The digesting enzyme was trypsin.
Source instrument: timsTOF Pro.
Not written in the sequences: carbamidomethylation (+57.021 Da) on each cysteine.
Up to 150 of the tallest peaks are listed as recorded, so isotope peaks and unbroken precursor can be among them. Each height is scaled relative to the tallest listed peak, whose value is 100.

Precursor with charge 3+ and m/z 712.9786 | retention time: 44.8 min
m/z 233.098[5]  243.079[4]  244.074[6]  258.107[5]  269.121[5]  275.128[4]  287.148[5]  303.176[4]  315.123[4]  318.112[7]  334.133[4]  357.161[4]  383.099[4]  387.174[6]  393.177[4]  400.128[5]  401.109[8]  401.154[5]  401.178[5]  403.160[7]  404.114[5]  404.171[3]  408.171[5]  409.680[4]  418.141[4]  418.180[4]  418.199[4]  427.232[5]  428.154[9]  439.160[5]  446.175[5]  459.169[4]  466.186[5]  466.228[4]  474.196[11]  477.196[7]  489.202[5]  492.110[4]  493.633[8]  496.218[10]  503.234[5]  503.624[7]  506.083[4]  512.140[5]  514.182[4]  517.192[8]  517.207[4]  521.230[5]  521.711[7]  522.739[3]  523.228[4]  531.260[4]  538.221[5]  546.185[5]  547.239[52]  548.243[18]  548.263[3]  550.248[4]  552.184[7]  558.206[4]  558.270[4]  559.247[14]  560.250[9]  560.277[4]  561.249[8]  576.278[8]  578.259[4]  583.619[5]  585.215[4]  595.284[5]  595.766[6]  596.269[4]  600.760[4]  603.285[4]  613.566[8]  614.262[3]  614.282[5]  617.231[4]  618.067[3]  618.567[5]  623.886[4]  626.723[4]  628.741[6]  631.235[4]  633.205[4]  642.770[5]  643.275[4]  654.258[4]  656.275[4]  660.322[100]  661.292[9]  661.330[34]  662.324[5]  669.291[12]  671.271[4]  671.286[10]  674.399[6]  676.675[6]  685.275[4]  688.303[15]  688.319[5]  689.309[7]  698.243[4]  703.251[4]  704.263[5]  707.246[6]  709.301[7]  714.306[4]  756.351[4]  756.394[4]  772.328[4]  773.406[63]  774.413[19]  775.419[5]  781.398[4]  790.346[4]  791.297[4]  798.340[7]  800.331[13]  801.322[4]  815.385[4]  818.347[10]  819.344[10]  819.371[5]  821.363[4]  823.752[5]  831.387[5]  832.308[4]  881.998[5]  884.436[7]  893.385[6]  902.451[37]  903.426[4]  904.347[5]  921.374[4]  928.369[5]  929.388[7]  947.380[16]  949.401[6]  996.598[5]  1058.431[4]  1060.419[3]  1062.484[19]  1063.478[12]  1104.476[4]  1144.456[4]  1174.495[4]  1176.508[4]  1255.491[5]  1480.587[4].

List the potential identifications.
#1 EMGQLQMEQCELLEDQR (0.99)

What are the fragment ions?
233.10 (a2) | 243.08 (b2-H2O) | 258.11 (EQ internal) | 303.18 (y2) | 318.11 (b3) | 401.18 (y3-NH3) | 403.16 (CEL internal) | 418.20 (y3) | 428.15 (b4-H2O) | 446.18 (b4) | 522.74 (y8-H2O++) | 523.23 (y8-NH3++) | 547.24 (y4) | 548.24 (y4 M+1) | 559.25 (b5) | 560.25 (b5 M+1) | 595.77 (y9++) | 596.27 (y9++ M+1) | 660.32 (y5) | 661.33 (y5 M+1) | 669.29 (b6-H2O) | 756.39 (y6-NH3) | 773.41 (y6) | 774.41 (y6 M+1) | 775.42 (y6 M+2) | 790.35 (a7) | 800.33 (b7-H2O) | 801.32 (b7-NH3) | 818.35 (b7) | 819.34 (b7 M+1) | 884.44 (y7-H2O) | 902.45 (y7) | 929.39 (b8-H2O) | 947.38 (b8) | 1058.43 (b9-NH3) | 1062.48 (y8)

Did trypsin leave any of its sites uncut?
It has none.